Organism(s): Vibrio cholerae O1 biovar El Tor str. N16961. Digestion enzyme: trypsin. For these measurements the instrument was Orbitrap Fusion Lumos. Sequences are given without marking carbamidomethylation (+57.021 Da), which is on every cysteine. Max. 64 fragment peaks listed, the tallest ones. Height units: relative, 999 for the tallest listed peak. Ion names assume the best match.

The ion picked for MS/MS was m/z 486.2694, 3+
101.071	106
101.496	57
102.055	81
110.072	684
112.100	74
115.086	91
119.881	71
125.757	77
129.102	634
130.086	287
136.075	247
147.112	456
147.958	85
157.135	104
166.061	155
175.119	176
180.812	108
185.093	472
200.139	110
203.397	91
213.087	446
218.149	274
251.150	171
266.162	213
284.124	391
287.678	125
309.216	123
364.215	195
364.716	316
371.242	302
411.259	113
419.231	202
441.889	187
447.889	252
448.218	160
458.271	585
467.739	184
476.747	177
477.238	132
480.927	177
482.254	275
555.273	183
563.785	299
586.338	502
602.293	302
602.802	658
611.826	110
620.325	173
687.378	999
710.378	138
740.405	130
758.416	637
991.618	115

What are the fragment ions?
147.112 [y1 +K], 218.149 [y2 +A], 710.378 [y6], 266.162 [b2 +HK], 482.254 [b8++], 563.785 [b9++ +Y], 620.325 [b10++ +L], 129.102 [y1-H2O], 130.086 [y1-NH3], 200.139 [y2-H2O], 555.273 [b9-NH3++], 101.071 [Q immonium], 110.072 [H immonium], 136.075 [Y immonium]

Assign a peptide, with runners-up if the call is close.
HKKPQQTDYLAK
Conf.: very strong, 99%